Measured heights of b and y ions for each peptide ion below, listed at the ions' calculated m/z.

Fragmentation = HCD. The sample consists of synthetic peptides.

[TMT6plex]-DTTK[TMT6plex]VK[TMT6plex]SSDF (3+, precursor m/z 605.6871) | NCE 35
345.197 92 b1
446.245 17 b2
452.779 33 b4(2+)
502.313 25 b5(2+)
547.292 17 b3
634.884 17 y7(2+)
685.408 25 y8(2+)
735.932 100 y9(2+)
812.435 33 y5
911.504 17 y6

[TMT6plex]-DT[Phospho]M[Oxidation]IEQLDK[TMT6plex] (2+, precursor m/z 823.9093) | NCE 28
345.197 39 b1
376.276 100 y1
491.303 20 y2
526.211 42 b2
604.387 12 y3
673.247 4 b3
732.445 20 y4
786.331 5 b4
861.488 23 y5
915.373 7 b5
974.572 14 y6
1043.432 4 b6
1121.607 21 y7
1271.543 12 b8
1302.621 3 y8

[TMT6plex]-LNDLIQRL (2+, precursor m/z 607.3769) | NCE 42
132.102 3 y1
288.203 6 y2
343.254 13 b1
416.262 7 y3
457.297 9 b2
529.346 28 y4
541.830 6 b7(2+)
572.324 100 b3
642.430 32 y5
685.408 54 b4
757.457 3 y6
798.492 20 b5
871.500 13 y7
926.551 7 b6

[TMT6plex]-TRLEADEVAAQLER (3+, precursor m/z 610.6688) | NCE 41
175.119 47 y1
244.163 13 b2(2+)
304.162 5 y2
331.218 2 b1
365.226 19 b4(2+)
400.745 4 b5(2+)
417.246 9 y3
458.258 100 b6(2+)
487.319 2 b2
522.780 61 b7(2+)
545.304 13 y4
572.314 40 b8(2+)
607.833 59 b9(2+)
616.341 28 y5
643.351 24 b10(2+)
687.378 50 y6
707.380 17 b11(2+)
729.446 3 b4
750.394 1 y13(2+)
786.447 20 y7
800.483 2 b5
828.444 5 b13(2+)
915.489 38 y8
1030.516 7 y9
1044.552 14 b7
1101.553 9 y10
1143.621 3 b8
1214.658 4 b9
1230.596 4 y11
1285.695 5 b10
1343.680 3 y12

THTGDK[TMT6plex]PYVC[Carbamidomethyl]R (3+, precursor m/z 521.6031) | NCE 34
175.119 8 y1
239.114 46 b2
340.162 5 b3
434.218 2 y3
435.238 4 b6(2+)
526.300 26 y6(2+)
583.813 3 y7(2+)
612.324 35 y8(2+)
662.848 100 y9(2+)
694.334 9 y5

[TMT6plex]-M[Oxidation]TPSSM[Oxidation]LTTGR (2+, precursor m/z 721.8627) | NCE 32
175.119 24 y1
232.140 10 y2
333.188 10 y3
377.206 40 b1
434.236 11 y4
478.253 35 b2
547.320 7 y5
662.338 7 b4
694.355 4 y6
749.370 6 b5
781.387 5 y7
868.419 4 y8
896.406 11 b6
965.472 100 y9
1009.490 9 b7
1066.520 28 y10
1110.537 7 b8
1268.606 4 b10

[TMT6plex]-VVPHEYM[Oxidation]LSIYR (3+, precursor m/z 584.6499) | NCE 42
175.119 13 y1
329.239 23 b1
331.713 26 b4(2+)
338.182 4 y2
396.234 21 b5(2+)
428.307 100 b2
451.266 3 y3
477.766 5 b6(2+)
525.360 12 b3
538.298 9 y4
551.284 3 b7(2+)
651.382 8 y5
662.419 4 b4
791.461 1 b5
798.418 1 y6

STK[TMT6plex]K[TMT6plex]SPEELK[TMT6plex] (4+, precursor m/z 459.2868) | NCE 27
189.087 4 b2
245.184 7 y2(2+)
301.872 3 b4(3+)
330.883 9 b5(3+)
363.234 9 b6(3+)
376.276 95 y1
406.248 19 b7(3+)
422.753 40 y5(2+)
449.262 25 b8(3+)
452.305 33 b4(2+)
466.269 5 y6(2+)
486.957 6 b9(3+)
489.360 48 y2
495.821 100 b5(2+)
549.353 12 y8(3+)
608.869 27 b7(2+)
618.402 47 y3
644.897 7 y7(2+)
673.390 26 b8(2+)
747.445 18 y4
844.498 28 y5